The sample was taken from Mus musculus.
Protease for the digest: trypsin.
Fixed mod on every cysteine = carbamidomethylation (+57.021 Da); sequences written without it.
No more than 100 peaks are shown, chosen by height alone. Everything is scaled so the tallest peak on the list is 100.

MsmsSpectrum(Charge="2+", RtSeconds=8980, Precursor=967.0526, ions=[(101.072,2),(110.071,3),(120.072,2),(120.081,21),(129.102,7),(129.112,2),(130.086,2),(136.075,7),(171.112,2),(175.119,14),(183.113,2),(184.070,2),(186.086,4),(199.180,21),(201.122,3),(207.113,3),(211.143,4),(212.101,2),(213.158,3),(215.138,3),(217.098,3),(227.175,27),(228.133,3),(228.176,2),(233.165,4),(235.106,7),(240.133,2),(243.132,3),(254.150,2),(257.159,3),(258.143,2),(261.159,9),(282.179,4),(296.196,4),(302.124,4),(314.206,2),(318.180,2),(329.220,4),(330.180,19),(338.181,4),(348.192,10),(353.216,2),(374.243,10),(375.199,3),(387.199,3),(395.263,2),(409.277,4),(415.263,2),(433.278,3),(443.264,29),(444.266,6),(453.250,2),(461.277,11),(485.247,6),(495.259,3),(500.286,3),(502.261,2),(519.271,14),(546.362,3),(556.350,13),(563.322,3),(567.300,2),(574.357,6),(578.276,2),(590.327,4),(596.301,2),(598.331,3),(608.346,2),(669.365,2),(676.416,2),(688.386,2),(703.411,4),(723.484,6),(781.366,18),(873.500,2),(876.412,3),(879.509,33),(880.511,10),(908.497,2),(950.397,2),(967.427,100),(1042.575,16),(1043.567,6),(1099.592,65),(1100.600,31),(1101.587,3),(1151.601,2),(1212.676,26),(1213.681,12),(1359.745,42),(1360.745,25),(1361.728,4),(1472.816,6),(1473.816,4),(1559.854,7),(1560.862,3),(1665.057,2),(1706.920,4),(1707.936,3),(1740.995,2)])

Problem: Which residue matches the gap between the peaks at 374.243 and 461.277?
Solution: The match is serine (S): gap 87.034, residue mass 87.032.

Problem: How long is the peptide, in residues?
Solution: It contains 16 residues.

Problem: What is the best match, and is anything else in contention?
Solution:
* LIFSIFLGYPLALFYR, probability 0.99

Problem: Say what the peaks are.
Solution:
120.081,immonium F
129.112,immonium R
136.075,immonium Y
171.112,int LG
175.119,y1
183.113,int SI-H2O
199.180,a2
201.122,int SI
207.113,int FS-CO
211.143,int PL
217.098,int FS-H2O
227.175,b2
228.176,b2 13C
233.165,int IF-CO
235.106,int FS
261.159,int IF
282.179,int PLA
318.180,int FLG
330.180,int IFS-H2O
338.181,y2
348.192,int IFS
374.243,b3
395.263,int PLAL
433.278,a4
443.264,b4-H2O
444.266,b4-H2O 13C
461.277,b4
485.247,y3
495.259,int FSIF
546.362,a5
556.350,b5-H2O
574.357,b5
598.331,y4
669.365,y5
703.411,b6-H2O
879.509,y7
880.511,y7 13C
1042.575,y8
1099.592,y9
1100.600,y9 13C
1212.676,y10
1213.681,y10 13C
1359.745,y11
1360.745,y11 13C
1472.816,y12
1473.816,y12 13C
1559.854,y13
1560.862,y13 13C
1706.920,y14
1707.936,y14 13C
1740.995,b15-H2O

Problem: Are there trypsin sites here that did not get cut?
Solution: No missed cleavages.

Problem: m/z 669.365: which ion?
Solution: At m/z 669.365: y5, corresponding to the last 5 residues (ALFYR), charge 1+.